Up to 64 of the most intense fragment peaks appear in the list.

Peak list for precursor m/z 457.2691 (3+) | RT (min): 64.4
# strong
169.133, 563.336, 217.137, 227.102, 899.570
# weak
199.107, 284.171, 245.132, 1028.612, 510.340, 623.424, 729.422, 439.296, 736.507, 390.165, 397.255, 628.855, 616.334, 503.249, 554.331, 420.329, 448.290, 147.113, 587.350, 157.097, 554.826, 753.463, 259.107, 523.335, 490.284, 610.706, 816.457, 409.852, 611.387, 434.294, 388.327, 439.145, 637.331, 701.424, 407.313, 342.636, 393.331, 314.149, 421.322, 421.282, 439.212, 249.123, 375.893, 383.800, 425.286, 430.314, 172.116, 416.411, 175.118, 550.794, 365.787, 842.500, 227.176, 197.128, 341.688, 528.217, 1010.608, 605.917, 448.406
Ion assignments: 147.11 y1 | 284.17 y2 | 397.26 y3 | 510.34 y4 | 623.42 y5 | 736.51 y6 | 899.57 y7 | 1028.61 y8 | 563.34 y9 2+ | 375.89 y9 3+ | 628.86 y10 2+ | 245.13 b2 | 1010.61 y8-H2O | 554.33 y9-H2O 2+ | 554.83 y9-NH3 2+ | 217.14 a2 | 199.11 int(PE-CO) | 227.10 int(PE) | 227.18 int(LL) | 390.17 int(PEY) | 503.25 int(PEYL) | 616.33 int(PEYLL) | 729.42 int(PEYLLL)
Suggested sequence: LMPEYLLLLHK
Conf.: 0.99
PTMs: none; Elemental formula: C66H108N14O15S; Calculated monoisotopic mass: 1368.7839 Da; Backbone bonds with an ion: 10 of 10; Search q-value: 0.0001; Source protein: Uncharacterized protein (TGME49_258970, S8F418); Taxon: Toxoplasma gondii; Observed mass: 1368.785 Da; Stretches of unproven order: none

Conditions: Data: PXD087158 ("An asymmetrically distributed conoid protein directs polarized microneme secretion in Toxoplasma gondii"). The origin of the sample is Toxoplasma gondii ME49. Proximity-labelling proteomics in Toxoplasma gondii to map protein neighbourhoods of the inner conoid. CF5-TurboID samples were compared with cytosolic TurboID controls, and N- and C-terminal ICAT TurboID fusions were compared with matching controls, with two to three biological replicates each. Conditions of this sample: extract: streptavidin enrichment of biotinylated proteins, in-gel tryptic digest. Protease used: trypsin.